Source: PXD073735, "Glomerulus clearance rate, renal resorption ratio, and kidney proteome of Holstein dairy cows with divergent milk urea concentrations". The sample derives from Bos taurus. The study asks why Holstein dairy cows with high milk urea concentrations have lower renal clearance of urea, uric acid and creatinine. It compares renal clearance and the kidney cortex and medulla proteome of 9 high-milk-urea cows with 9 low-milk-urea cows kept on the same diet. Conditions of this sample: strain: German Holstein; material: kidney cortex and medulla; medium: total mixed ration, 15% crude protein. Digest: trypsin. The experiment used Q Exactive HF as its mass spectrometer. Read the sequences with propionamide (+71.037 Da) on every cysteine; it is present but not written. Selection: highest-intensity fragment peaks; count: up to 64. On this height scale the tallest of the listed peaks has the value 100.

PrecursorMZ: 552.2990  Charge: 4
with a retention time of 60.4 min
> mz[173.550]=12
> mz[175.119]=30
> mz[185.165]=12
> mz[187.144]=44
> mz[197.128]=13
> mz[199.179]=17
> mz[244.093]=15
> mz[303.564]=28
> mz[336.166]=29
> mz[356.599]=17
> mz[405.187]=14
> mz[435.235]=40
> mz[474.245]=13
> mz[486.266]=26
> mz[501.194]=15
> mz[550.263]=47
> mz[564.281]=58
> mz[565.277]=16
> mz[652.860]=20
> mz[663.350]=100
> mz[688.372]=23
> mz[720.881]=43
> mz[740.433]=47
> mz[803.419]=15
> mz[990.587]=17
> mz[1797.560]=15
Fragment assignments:
175.119: y1
197.128: int(VP)
336.166: b3
435.235: b4
564.281: b5
652.860: y12^2
663.350: b6
688.372: y13^2
740.433: y7
990.587: y9
Best match: [+27.9949]-GIHVEVPAAEANHLGPLQVAR
Confidence: 35%
Other contenders: n/a
Observed mass: 2205.167 Da